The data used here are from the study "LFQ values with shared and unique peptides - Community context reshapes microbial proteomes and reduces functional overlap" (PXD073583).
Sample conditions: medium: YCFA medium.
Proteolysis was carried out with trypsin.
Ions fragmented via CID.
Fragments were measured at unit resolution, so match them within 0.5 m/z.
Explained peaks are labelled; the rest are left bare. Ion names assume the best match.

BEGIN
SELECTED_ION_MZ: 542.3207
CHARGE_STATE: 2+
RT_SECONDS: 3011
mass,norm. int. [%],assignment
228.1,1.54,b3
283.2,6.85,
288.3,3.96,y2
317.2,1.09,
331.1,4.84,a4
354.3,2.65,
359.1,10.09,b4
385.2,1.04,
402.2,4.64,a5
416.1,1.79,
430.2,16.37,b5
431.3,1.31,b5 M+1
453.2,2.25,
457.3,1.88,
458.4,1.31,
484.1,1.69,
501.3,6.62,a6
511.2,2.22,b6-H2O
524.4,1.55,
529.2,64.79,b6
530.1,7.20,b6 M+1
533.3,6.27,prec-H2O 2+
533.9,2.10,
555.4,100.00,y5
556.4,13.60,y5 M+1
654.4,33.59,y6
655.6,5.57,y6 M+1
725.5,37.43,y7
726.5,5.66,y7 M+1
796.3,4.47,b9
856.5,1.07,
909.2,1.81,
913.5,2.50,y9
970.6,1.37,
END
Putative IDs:
1. LGGMAVPAVIR (secure)
Mods: none; Formula: C48H86N14O12S; Mass error: -0.2 ppm; Cleavages seen: 6 of 10; Termini: one end was not made by the enzyme; Stretches of unproven order: L1-G2, P7-V9, I10-R11